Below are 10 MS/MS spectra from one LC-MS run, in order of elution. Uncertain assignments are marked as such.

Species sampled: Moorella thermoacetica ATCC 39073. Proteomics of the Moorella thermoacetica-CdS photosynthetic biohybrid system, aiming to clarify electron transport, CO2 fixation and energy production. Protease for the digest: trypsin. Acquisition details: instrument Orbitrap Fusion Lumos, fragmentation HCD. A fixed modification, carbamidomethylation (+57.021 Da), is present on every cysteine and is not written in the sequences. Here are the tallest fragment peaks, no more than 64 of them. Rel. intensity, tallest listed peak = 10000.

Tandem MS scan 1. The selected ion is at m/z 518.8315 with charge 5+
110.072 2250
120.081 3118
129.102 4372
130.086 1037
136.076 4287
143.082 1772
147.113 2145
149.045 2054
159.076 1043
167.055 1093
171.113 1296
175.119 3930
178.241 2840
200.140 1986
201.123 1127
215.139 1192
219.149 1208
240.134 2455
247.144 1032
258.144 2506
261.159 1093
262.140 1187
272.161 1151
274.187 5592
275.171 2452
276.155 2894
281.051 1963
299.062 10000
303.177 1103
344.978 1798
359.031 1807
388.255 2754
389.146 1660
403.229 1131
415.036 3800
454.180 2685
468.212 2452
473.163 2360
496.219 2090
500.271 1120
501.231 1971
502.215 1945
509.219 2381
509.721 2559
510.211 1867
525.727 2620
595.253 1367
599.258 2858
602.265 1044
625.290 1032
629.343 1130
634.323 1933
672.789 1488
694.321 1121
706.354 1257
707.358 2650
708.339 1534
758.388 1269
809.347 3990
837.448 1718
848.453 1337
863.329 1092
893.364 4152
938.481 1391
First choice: AKEN(+0.98)NIDHAHDFFDESSRDEGR - very weak; AKENN(+0.98)IDHAHDFFDESSRDEGR - very weak; AKENNIDHAHDFFDESSRDEGR with an M+1 precursor - very weak
Assignments, taking the likeliest candidate: 175.119 y(1), 468.212 y(8)²⁺, 525.727 y(9)²⁺, 599.258 y(10)²⁺, 672.789 y(11)²⁺, 602.265 y(15)³⁺, 200.140 b(2), 110.072 immonium H, 120.081 immonium F

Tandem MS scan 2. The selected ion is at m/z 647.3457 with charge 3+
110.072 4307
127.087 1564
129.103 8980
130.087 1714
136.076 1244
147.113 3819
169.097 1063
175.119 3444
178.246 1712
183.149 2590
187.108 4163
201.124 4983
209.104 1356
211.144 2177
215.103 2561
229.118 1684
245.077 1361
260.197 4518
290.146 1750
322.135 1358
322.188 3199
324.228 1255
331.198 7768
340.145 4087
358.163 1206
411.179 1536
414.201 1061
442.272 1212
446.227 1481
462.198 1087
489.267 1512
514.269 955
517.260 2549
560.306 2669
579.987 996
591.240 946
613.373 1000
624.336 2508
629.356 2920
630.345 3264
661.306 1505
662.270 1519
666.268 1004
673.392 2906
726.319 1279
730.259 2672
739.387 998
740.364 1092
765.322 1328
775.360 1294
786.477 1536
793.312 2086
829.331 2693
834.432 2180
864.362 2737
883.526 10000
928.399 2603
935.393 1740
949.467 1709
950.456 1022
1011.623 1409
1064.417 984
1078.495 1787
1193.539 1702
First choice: AMHAGM(+15.99)DVVKPLLAGGDIK with an M+1 precursor - very strong
Bond coverage: 12 of 18
Assignments: 147.113 y(1), 260.197 y(2), 489.267 y(5), 560.306 y(6), 673.392 y(7), 786.477 y(8), 883.526 y(9), 442.272 y(9)²⁺, 1011.623 y(10), 340.145 b(3), 411.179 b(4), 730.259 b(7), 829.331 b(8), 928.399 b(9), 129.103 y(1)-H2O, 130.087 y(1)-NH3, 322.135 b(3)-H2O, 666.268 b(7)-CH4SO, 324.228 internal-PLL, 110.072 immonium H

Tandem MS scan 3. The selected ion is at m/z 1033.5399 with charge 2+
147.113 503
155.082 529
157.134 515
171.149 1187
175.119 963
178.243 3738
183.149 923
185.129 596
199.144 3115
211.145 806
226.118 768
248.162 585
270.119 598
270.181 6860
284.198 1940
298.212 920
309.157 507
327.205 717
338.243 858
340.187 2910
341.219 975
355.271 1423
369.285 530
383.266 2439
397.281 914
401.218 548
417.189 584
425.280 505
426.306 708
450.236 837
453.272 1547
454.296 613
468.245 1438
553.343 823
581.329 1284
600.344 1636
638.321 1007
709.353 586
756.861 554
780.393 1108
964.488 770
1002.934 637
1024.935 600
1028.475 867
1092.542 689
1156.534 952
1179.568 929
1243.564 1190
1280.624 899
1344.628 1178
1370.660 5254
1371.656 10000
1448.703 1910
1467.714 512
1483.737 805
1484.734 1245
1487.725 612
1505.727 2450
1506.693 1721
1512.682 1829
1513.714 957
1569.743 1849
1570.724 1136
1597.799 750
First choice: VVALLGPATSGATM(+15.99)AASTMATK with an M+1 precursor - very strong
Bond coverage: 15 of 21
Assignments: 147.113 y(1), 248.162 y(2), 450.236 y(4), 638.321 y(6), 709.353 y(7), 780.393 y(8), 1028.475 y(10), 1156.534 y(12), 1243.564 y(13), 1344.628 y(14), 1512.682 y(16), 756.861 y(16)²⁺, 1569.743 y(17), 199.144 b(2), 270.181 b(3), 383.266 b(4), 1092.542 y(12)-CH4SO, 1179.568 y(13)-CH4SO, 1280.624 y(14)-CH4SO, 1448.703 y(16)-CH4SO, 1505.727 y(17)-CH4SO, 1597.799 b(18)-H2O, 171.149 a(2), 355.271 a(4), 226.118 internal-GPA, 284.198 internal-VAL, 298.212 internal-ALL, 397.281 internal-VALL

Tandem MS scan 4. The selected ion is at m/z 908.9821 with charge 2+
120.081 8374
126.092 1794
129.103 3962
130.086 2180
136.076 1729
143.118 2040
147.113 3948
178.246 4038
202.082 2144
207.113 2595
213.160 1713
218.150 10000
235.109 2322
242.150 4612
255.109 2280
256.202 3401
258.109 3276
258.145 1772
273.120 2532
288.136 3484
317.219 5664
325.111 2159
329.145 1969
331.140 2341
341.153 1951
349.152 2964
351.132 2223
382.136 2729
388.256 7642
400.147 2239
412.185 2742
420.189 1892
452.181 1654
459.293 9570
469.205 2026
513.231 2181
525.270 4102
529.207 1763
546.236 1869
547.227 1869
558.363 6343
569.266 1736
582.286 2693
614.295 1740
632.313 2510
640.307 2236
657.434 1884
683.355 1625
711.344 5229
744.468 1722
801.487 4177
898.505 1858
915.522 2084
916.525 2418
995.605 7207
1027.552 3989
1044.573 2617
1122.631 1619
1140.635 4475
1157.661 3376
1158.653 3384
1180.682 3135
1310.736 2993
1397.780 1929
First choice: no reliable match

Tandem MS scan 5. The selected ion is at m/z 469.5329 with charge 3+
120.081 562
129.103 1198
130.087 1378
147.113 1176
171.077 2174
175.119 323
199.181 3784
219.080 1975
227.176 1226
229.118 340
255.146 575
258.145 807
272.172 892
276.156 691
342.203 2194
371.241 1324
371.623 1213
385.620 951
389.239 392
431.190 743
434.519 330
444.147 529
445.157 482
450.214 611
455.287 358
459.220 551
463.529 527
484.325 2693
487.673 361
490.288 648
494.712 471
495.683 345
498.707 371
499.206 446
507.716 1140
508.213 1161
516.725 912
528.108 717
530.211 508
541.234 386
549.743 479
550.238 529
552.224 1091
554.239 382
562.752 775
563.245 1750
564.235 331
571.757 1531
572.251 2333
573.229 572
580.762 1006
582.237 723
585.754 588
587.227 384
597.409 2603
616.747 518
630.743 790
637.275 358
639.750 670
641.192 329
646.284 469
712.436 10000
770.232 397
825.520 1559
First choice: DMQDIEFTIEK with a calcium ion in place of two protons (+37.947 Da) (unlocalised) - strong
Assignments: 147.113 y(1), 276.156 y(2), 389.239 y(3), 490.288 y(4), 580.762 y(9)²⁺, 646.284 y(10)²⁺, 431.190 y(10)³⁺, 528.108 b(4), 641.192 b(5), 770.232 b(6), 129.103 y(1)-H2O, 130.087 y(1)-NH3, 258.145 y(2)-H2O, 571.757 y(9)-H2O²⁺, 572.251 y(9)-NH3²⁺, 637.275 y(10)-H2O²⁺, 219.080 a(2), 463.529 precursor-H2O³⁺, 120.081 immonium F

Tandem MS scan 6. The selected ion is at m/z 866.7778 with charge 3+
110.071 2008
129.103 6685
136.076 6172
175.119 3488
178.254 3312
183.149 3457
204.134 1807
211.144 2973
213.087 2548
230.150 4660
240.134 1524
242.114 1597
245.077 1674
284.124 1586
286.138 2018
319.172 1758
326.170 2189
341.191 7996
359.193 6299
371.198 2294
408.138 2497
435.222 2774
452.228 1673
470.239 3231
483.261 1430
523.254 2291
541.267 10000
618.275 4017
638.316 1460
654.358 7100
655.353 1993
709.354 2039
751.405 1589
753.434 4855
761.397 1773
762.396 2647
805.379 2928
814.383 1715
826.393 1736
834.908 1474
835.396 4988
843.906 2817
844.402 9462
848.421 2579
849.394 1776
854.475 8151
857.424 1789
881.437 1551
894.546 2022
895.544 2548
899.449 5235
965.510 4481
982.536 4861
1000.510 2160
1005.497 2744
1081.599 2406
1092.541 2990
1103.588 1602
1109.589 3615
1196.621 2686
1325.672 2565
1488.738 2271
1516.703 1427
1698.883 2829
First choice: TKEPGSLGEPLYEDVQTVLAEHGK with an M+1 precursor - very strong
Bond coverage: 15 of 23
Protein match: Pyruvate:ferredoxin oxidoreductase (Moth_0064, Q2RMD6)
Assignments: 204.134 y(2), 341.191 y(3), 470.239 y(4), 541.267 y(5), 654.358 y(6), 753.434 y(7), 854.475 y(8), 982.536 y(9), 1081.599 y(10), 1196.621 y(11), 1325.672 y(12), 1488.738 y(13), 1698.883 y(15), 230.150 b(2), 359.193 b(3), 899.449 b(9), 1109.589 b(11), 1516.703 b(14), 129.103 y(1)-H2O, 452.228 y(4)-H2O, 523.254 y(5)-H2O, 319.172 y(6)-NH3²⁺, 965.510 y(9)-NH3, 483.261 y(9)-NH3²⁺, 881.437 b(9)-H2O, 1092.541 b(11)-NH3, 183.149 internal-PL-CO, 211.144 internal-PL, 242.114 internal-PGS, 245.077 internal-ED, 284.124 internal-EPG, 408.138 internal-YED, 618.275 internal-PLYED, 110.071 immonium H, 136.076 immonium Y

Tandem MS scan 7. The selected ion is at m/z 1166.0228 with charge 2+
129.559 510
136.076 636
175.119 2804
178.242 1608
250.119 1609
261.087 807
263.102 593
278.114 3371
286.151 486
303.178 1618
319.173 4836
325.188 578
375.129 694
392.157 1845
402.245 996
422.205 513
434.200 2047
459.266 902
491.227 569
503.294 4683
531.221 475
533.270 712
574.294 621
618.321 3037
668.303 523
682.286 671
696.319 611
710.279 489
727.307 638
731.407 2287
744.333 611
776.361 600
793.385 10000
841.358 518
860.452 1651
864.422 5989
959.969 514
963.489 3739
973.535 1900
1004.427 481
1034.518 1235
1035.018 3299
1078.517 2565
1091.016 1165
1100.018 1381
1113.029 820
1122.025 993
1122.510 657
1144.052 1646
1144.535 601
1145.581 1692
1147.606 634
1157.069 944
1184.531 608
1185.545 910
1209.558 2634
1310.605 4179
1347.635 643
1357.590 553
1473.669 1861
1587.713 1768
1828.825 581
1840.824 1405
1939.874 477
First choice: NYNVN(-17.03)GVNYTMDVAPYVDSGR - moderate
Assignments: 175.119 y(1), 319.173 y(3), 434.200 y(4), 533.270 y(5), 793.385 y(7), 864.422 y(8), 963.489 y(9), 1078.517 y(10), 1209.558 y(11), 1310.605 y(12), 1473.669 y(13), 1587.713 y(14), 1840.824 y(17), 1939.874 y(18), 278.114 b(2), 392.157 b(3), 491.227 b(4), 744.333 b(7), 776.361 y(7)-NH3, 261.087 b(2)-NH3, 375.129 b(3)-NH3, 727.307 b(7)-NH3, 250.119 a(2), 136.076 immonium Y

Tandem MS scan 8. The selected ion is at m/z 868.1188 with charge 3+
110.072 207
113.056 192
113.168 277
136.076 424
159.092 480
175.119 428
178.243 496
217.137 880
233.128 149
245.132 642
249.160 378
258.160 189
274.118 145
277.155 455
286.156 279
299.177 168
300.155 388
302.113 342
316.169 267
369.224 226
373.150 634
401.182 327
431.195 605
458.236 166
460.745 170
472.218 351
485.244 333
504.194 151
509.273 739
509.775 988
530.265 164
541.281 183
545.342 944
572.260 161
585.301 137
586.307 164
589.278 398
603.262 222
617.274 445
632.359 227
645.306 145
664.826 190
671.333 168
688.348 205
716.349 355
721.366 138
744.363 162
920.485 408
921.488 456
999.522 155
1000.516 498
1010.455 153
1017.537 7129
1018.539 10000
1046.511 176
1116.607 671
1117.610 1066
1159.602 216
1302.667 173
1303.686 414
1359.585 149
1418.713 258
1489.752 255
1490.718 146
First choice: IENHAGVNNIHEILEVADGVMVAR with an M+2 precursor - very weak
Assignments: 175.119 y(1), 632.359 y(6), 1159.602 y(11), 1018.539 y(19)²⁺, 721.366 b(7), 664.826 b(12)²⁺, 300.155 internal-EVA, 110.072 immonium H

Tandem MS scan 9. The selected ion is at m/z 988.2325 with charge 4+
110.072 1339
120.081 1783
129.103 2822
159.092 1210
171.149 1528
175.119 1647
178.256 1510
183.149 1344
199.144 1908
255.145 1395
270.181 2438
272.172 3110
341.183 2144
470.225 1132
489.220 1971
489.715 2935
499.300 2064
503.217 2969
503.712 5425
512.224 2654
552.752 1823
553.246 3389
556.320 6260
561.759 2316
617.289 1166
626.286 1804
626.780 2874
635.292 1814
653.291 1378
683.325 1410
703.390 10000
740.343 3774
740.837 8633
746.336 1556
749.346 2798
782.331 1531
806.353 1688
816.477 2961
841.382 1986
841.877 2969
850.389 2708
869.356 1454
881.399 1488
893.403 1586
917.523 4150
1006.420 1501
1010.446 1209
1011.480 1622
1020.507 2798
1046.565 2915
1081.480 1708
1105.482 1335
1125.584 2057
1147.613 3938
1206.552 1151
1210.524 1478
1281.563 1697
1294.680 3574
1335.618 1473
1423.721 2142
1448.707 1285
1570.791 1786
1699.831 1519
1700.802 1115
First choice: QTGGHGQYGHVFIDMAPLPDKEFEFTETIFGGAVPR with an M+1 precursor - very strong
Bond coverage: 19 of 35
Assignments: 175.119 y(1), 272.172 y(2), 499.300 y(5), 556.320 y(6), 703.390 y(7), 816.477 y(8), 917.523 y(9), 1046.565 y(10), 1147.613 y(11), 1294.680 y(12), 1423.721 y(13), 1570.791 y(14), 1699.831 y(15), 1020.507 y(18)²⁺, 1125.584 y(20)²⁺, 512.224 b(10)²⁺, 561.759 b(11)²⁺, 635.292 b(12)²⁺, 749.346 b(14)²⁺, 850.389 b(16)²⁺, 255.145 y(2)-NH3, 869.356 b(9)-NH3, 1006.420 b(10)-NH3, 503.217 b(10)-H2O²⁺, 503.712 b(10)-NH3²⁺, 1105.482 b(11)-NH3, 552.752 b(11)-H2O²⁺, 553.246 b(11)-NH3²⁺, 626.286 b(12)-H2O²⁺, 626.780 b(12)-NH3²⁺, 683.325 b(13)-NH3²⁺, 740.343 b(14)-H2O²⁺, 740.837 b(14)-NH3²⁺, 806.353 b(15)-NH3²⁺, 841.382 b(16)-H2O²⁺, 841.877 b(16)-NH3²⁺, 341.183 internal-PDK, 470.225 internal-PDKE, 617.289 internal-PDKEF, 746.336 internal-PDKEFE, 110.072 immonium H, 120.081 immonium F

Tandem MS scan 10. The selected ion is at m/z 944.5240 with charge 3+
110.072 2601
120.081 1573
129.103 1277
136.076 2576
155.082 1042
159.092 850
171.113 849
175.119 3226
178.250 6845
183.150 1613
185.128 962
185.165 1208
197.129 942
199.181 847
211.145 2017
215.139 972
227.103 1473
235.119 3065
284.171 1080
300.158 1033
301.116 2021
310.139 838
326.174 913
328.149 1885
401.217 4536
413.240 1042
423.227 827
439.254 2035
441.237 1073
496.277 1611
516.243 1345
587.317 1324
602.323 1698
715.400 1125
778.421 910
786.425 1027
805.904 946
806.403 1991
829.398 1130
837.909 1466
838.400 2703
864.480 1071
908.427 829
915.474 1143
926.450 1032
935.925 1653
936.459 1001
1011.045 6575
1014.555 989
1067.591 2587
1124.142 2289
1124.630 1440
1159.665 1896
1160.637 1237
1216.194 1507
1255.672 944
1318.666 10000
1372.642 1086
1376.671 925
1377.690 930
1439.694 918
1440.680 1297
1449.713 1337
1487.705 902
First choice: DGQVLALLPLPIAGLMSDRPVEEVAAR with an M+1 precursor - strong
Bond coverage: 7 of 26
Protein match: Adenine deaminase (ade, Q2RL95)
Assignments: 175.119 y(1), 1011.045 y(19)²⁺, 1067.591 y(20)²⁺, 1124.142 y(21)²⁺, 1159.665 y(22)²⁺, 1216.194 y(23)²⁺, 301.116 b(3)